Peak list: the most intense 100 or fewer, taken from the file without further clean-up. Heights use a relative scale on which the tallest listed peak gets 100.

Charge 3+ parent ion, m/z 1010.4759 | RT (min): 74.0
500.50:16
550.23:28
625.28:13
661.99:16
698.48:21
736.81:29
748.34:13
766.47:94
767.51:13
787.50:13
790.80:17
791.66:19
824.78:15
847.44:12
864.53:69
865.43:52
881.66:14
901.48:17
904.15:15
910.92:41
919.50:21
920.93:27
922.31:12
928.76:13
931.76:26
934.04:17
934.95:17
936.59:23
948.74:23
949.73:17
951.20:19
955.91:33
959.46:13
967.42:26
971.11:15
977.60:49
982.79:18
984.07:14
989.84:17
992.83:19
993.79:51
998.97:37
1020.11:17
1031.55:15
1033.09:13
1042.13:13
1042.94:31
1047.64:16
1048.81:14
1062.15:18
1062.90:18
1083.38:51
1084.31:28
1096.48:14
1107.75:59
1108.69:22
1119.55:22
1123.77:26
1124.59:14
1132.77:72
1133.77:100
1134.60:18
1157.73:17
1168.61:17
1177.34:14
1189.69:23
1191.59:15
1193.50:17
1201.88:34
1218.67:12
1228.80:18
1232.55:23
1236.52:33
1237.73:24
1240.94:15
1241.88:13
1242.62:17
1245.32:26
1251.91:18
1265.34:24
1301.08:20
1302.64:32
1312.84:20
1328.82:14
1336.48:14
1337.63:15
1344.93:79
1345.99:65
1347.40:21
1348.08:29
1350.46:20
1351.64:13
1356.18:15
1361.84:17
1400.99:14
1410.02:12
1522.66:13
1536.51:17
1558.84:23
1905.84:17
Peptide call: DILSEASTMQLLQQQQQEAVSEGSSSGR, carrying a sodium ion in place of a proton (+21.982 Da) at an undetermined site 0.90
Source protein: Androgen receptor (AR, P10275)
Position in protein: 183-210
Ion assignments: 766.47 [y8], 1344.93 [y25²⁺], 1132.77 [b20²⁺], 864.53 [y16²⁺], 1083.38 [b19²⁺], 977.60 [y18²⁺], 1236.52 [y23²⁺], 1302.64 [b12], 736.81 [y14²⁺], 550.23 [y6], 920.93 [y17²⁺], 1123.77 [b20-H2O²⁺], 936.59 [y10], 1558.84 [b14], 1189.69 [b11], 1301.08 [y24²⁺], 1312.84 [b24²⁺], 1157.73 [y21²⁺], 1047.64 [b18²⁺], 1356.18 [b25²⁺], 1240.94 [b22²⁺], 748.34 [y8-H2O], 767.51 [y8 M+1], 847.44 [y9-H2O]

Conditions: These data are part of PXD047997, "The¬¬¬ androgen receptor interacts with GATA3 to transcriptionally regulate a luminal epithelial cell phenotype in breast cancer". This sample is of Homo sapiens origin. The sample: material: breast cancer cell line chromatin; extract: chromatin immunoprecipitation (RIME). Peptides were produced with trypsin as the protease. Peptides were fragmented with CID and the spectra were recorded on LTQ Orbitrap Velos. Fragment tolerance: 0.5 m/z.